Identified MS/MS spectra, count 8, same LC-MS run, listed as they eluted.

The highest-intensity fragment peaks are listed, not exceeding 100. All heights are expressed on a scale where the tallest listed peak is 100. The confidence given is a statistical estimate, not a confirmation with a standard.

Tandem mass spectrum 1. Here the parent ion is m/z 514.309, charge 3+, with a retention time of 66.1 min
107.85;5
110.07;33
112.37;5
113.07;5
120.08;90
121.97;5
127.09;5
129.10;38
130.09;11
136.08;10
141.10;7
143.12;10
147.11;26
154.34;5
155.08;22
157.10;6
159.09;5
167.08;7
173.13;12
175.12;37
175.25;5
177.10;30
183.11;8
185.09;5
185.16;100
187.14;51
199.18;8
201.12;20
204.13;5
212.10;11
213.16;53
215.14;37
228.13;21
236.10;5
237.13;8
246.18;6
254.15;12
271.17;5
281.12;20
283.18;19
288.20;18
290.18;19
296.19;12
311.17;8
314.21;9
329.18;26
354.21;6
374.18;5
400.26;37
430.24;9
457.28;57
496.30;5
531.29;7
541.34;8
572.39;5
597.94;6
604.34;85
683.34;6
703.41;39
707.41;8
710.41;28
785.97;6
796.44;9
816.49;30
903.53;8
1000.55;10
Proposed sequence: LVTINPSLVFGPGVK 99%
Modifications: none
Source protein: NAD-dependent epimerase/dehydratase domain-containing protein (PTTT1_LOCUS32753, A0A8J9S9Z5)
Organism: Phaeodactylum tricornutum
Explained peaks: y1 at 147.11, y2 at 246.18, y4 at 400.26, y5 at 457.28, y6 at 604.34, y7 at 703.41, y8 at 816.49, y9 at 903.53, b2 at 213.16, b3 at 314.21, b5 at 541.34, y1-H2O at 129.10, y1-NH3 at 130.09, b3-H2O at 296.19, b7-H2O at 707.41, a2 at 185.16, internal GP-CO at 127.09, internal GP at 155.08, internal GV at 157.10, internal PS-H2O at 167.08, internal VT-CO at 173.13, internal VT-H2O at 183.11, internal PS at 185.09, internal TI-CO at 187.14, internal VT at 201.12, internal NP at 212.10, internal TI at 215.14, internal IN at 228.13, internal PGV at 254.15, internal GPGV at 311.17, internal TIN at 329.18, Imm-F at 120.08

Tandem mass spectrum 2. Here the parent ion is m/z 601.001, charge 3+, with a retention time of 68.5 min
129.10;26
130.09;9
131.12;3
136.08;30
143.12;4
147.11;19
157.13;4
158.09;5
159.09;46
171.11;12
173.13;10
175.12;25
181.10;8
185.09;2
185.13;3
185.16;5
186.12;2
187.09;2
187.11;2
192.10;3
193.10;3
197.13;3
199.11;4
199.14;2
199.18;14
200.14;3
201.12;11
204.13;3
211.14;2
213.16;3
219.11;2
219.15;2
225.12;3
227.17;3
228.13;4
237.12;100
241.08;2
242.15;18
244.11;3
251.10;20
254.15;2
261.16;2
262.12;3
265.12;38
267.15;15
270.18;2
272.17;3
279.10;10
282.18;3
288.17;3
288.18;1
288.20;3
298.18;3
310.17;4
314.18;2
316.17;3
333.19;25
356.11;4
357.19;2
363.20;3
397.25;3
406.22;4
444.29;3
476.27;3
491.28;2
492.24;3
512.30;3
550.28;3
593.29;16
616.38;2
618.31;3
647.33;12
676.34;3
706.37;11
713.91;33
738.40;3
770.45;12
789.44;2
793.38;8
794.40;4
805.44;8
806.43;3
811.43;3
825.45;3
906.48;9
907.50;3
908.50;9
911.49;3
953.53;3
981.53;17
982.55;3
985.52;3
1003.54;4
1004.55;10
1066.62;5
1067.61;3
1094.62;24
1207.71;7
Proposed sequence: IQLGWVTPTVLTETSR 99%
Modifications: none
Explained peaks: y1 at 175.12, y3 at 363.20, y4 at 492.24, y5 at 593.29, y6 at 706.37, y7 at 805.44, y8 at 906.48, y9 at 1003.54, b2 at 242.15, y1-NH3 at 158.09, y9-H2O at 985.52, b2-NH3 at 225.12, Imm-W at 159.09

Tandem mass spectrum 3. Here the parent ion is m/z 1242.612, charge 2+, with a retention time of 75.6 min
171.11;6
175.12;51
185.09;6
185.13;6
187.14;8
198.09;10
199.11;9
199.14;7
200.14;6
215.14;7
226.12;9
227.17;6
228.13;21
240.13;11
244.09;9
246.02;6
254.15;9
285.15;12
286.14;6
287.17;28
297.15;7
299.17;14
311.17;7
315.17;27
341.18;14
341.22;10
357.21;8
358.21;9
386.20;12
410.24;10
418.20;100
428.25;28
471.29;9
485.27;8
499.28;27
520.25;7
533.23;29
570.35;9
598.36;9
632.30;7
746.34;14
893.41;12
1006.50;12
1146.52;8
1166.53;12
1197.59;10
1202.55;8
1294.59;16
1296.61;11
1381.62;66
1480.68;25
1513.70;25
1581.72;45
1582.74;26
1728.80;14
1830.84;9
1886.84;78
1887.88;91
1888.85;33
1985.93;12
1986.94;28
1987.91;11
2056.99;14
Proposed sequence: ASGVLAVGTFTVSQC(+57.02)LFNVDGGER 99%
Modifications: carbamidomethylation on C15
Source protein: Prohibitin (PTTT1_LOCUS23297, A0A8J9S9C4)
Organism: Phaeodactylum tricornutum
Explained peaks: y1 at 175.12, y4 at 418.20, y5 at 533.23, y6 at 632.30, y7 at 746.34, y8 at 893.41, y9 at 1006.50, y10 at 1166.53, y11 at 1294.59, y12 at 1381.62, y13 at 1480.68, y14 at 1581.72, y15 at 1728.80, y17 at 1886.84, y18 at 1985.93, y19 at 2056.99, b4 at 315.17, b5 at 428.25, b6 at 499.28, b7 at 598.36, b3-H2O at 198.09, b4-H2O at 297.15, b5-H2O at 410.24, a4 at 287.17, a6 at 471.29, internal AV at 171.11, internal LA at 185.13, internal AVG at 228.13, internal GGE at 244.09, internal GVLA at 341.22, internal SGVL at 357.21

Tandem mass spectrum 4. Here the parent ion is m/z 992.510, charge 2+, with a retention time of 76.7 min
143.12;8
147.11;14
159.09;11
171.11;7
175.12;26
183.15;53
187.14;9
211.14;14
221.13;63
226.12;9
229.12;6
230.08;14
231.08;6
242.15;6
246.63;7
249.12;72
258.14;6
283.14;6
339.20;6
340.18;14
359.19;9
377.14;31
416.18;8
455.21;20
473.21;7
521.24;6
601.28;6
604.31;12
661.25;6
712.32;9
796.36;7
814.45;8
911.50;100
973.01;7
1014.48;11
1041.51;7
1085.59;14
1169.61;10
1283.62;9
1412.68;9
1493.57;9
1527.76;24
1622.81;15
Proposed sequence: TFIPIEDEQPPLFFYK 99%
Modifications: none
Source protein: Plastid lipid-associated protein/fibrillin conserved domain-containing protein (PHATRDRAFT_33876, B7FU42)
Organism: Phaeodactylum tricornutum
Explained peaks: y1 at 147.11, y4 at 604.31, y6 at 814.45, y7 at 911.50, y10 at 1283.62, y11 at 1412.68, y13 at 1622.81, b2 at 249.12, b13 at 1527.76, a2 at 221.13, internal IP-CO at 183.15, internal IP at 211.14, internal QP at 226.12, internal PIE at 340.18, internal PIED at 455.21, internal PIEDEQ at 712.32

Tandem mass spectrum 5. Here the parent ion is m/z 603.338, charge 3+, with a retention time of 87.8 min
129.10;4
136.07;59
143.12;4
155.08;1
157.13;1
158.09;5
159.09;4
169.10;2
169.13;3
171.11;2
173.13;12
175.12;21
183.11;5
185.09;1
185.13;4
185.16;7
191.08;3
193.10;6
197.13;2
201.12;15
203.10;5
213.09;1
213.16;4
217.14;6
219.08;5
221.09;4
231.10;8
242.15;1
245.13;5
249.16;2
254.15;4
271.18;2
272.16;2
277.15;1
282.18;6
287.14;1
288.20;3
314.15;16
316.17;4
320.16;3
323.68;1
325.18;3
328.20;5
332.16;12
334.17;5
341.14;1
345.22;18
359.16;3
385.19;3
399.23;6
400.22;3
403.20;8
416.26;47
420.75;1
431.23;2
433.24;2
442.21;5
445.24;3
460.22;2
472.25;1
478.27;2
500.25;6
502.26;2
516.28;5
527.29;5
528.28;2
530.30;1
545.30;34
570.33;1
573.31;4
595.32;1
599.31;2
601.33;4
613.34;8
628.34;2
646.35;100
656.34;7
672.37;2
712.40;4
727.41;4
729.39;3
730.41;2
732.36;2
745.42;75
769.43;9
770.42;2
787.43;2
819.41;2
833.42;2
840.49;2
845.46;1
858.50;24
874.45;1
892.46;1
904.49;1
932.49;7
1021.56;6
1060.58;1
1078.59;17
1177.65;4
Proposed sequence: ISM(+15.99)LAVVGYLVTEAGIR 99%
Modifications: oxidation on M3
Source protein: Uncharacterized protein (PTTT1_LOCUS15334, A0A8J9T9Z0)
Organism: Phaeodactylum tricornutum
Explained peaks: y1 at 175.12, y2 at 288.20, y3 at 345.22, y4 at 416.26, y5 at 545.30, y6 at 646.35, y6 2+ at 323.68, y7 at 745.42, y8 at 858.50, y9 at 1021.56, y10 at 1078.59, y11 at 1177.65, b2 at 201.12, b7 at 730.41, b8 at 787.43, y1-NH3 at 158.09, y2-NH3 at 271.18, y3-NH3 at 328.20, y4-NH3 at 399.23, y5-H2O at 527.29, y6-H2O at 628.34, y7-H2O at 727.41, y8-H2O at 840.49, y8-H2O 2+ at 420.75, b2-H2O at 183.11, b6-H2O at 613.34, b7-H2O at 712.40, b8-H2O at 769.43, b9-H2O at 932.49, a2 at 173.13, a3 at 320.16, internal AV-CO at 143.12, internal LA-CO at 157.13, internal AV at 171.11, internal LA at 185.13, internal LV-CO at 185.16, internal GY-CO at 193.10, internal TE-CO at 203.10, internal TE-H2O at 213.09, internal LV at 213.16, internal GY at 221.09, internal TE at 231.10, internal AGI at 242.15, internal YL-CO at 249.16, internal YL at 277.15, internal M(+15.99)LA at 332.16, internal GYL at 334.17, internal TEAG at 359.16, internal M(+15.99)LAV at 431.23, internal VGYL at 433.24, Imm-Y at 136.07

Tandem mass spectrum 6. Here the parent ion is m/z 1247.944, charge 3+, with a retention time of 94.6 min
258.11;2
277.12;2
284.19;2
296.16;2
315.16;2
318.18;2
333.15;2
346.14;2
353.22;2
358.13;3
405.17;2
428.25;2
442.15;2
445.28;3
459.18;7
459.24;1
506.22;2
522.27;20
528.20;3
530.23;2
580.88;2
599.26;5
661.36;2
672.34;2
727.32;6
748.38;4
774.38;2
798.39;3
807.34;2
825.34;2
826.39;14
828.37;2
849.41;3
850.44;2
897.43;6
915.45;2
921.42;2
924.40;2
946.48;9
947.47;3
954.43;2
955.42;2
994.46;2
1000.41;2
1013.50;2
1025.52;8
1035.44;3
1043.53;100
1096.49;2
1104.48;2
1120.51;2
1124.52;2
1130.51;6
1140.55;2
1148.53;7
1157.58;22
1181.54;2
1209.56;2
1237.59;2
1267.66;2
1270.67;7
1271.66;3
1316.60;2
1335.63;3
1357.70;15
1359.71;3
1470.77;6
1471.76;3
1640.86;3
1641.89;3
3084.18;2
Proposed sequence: NQDTSSGPFTLSVDTFEQFGLLSLNPPTSSEQVAK 90%
Modifications: none
Source protein: Lipoprotein, type 6 (PHATRDRAFT_54971, B7G935)
Organism: Phaeodactylum tricornutum
Explained peaks: y4 at 445.28, y6 at 661.36, y7 at 748.38, y9 at 946.48, y10 at 1043.53, y10 2+ at 522.27, y11 at 1157.58, y12 at 1270.67, y13 at 1357.70, y14 at 1470.77, y16 at 1640.86, b3 at 358.13, b4 at 459.18, b10 at 1035.44, b11 at 1148.53, y4-NH3 at 428.25, y10-H2O at 1025.52, y11-NH3 at 1140.55, b4-NH3 at 442.15, b5-H2O at 528.20, b11-H2O at 1130.51, b13-H2O at 1316.60, internal EQ at 258.11, internal FE at 277.12, internal GLL at 284.19, internal PPT at 296.16, internal SLN at 315.16, internal FGL at 318.18, internal QFG at 333.15

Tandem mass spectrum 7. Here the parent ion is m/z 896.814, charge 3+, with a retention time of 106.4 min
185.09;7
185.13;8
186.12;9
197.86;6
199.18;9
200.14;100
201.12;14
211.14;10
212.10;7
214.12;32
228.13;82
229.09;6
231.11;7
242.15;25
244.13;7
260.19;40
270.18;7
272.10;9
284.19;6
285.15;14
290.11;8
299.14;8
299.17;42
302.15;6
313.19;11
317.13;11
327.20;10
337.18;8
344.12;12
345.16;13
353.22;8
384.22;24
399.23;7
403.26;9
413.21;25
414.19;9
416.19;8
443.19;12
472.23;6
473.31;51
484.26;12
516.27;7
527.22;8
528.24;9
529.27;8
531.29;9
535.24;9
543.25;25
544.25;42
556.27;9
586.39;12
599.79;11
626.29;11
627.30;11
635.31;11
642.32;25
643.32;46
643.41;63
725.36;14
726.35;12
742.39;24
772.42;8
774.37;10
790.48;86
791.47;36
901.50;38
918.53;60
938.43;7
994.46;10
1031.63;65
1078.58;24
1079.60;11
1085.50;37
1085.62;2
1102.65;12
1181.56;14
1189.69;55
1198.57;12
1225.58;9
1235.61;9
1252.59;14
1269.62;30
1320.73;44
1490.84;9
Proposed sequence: NIANMVVNNDLAVMSAIQFGINVLK 99%
Modifications: none
Explained peaks: y2 at 260.19, y4 at 473.31, y5 at 586.39, y6 at 643.41, y7 at 790.48, y8 at 918.53, y9 at 1031.63, y10 at 1102.65, y11 at 1189.69, y12 at 1320.73, y14 at 1490.84, b2 at 228.13, b3 at 299.17, b4 at 413.21, b5 at 544.25, b6 at 643.32, b7 at 742.39, b10 at 1085.50, b11 at 1198.57, b12 at 1269.62, y8-NH3 at 901.50, y10-NH3 at 1085.62, b5-NH3 at 527.22, b6-NH3 at 626.29, b7-NH3 at 725.36, b11-NH3 at 1181.56, b12-NH3 at 1252.59, a2 at 200.14, internal IA at 185.13, internal VN-CO at 186.12, internal VN at 214.12, internal NN at 229.09, internal MV at 231.11, internal IQ at 242.15, internal LAV at 284.19, internal GIN at 285.15, internal MSA at 290.11, internal AVM at 302.15, internal VVN at 313.19, internal ANM at 317.13, internal INV at 327.20, internal NND at 344.12, internal NMV at 345.16, internal GINV at 384.22, internal NDLA at 414.19, internal VNND at 443.19

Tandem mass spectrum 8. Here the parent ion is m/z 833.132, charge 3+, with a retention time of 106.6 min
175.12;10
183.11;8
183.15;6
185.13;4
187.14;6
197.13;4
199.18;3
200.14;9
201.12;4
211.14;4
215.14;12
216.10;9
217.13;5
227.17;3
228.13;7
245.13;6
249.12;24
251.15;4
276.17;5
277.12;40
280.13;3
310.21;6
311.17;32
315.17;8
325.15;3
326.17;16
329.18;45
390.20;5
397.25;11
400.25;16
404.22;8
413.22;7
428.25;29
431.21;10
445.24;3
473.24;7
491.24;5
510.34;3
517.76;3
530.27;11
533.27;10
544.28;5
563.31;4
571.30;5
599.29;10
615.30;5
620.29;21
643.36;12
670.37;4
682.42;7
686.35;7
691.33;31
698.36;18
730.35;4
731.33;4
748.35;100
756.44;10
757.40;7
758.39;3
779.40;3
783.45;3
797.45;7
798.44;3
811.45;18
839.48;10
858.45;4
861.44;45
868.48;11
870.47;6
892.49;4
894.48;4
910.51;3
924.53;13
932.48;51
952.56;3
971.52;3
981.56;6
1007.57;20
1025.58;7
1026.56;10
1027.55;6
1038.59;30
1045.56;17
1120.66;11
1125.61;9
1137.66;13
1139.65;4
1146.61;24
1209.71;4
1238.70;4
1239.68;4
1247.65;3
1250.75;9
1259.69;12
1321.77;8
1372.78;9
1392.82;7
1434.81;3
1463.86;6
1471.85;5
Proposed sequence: FEITPIDFAAAALVGLADTAIHLK 99%
Modifications: none
Source protein: Carrier domain-containing protein (PTTT1_LOCUS24801, A0A8J9S718)
Organism: Phaeodactylum tricornutum
Explained peaks: y3 at 397.25, y4 at 510.34, y6 at 682.42, y7 at 797.45, y8 at 868.48, y9 at 981.56, y10 at 1038.59, y11 at 1137.66, y12 at 1250.75, y13 at 1321.77, y14 at 1392.82, y15 at 1463.86, b2 at 277.12, b3 at 390.20, b4 at 491.24, b12 at 1247.65, y11-NH3 at 1120.66, b4-H2O at 473.24, a2 at 249.12

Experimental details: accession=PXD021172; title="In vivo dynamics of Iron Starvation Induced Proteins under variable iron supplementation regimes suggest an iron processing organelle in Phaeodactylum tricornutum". Species of origin: Phaeodactylum tricornutum. Sample conditions: material: cells. Proteolytic enzyme: trypsin. Spectrometer: Q Exactive Plus.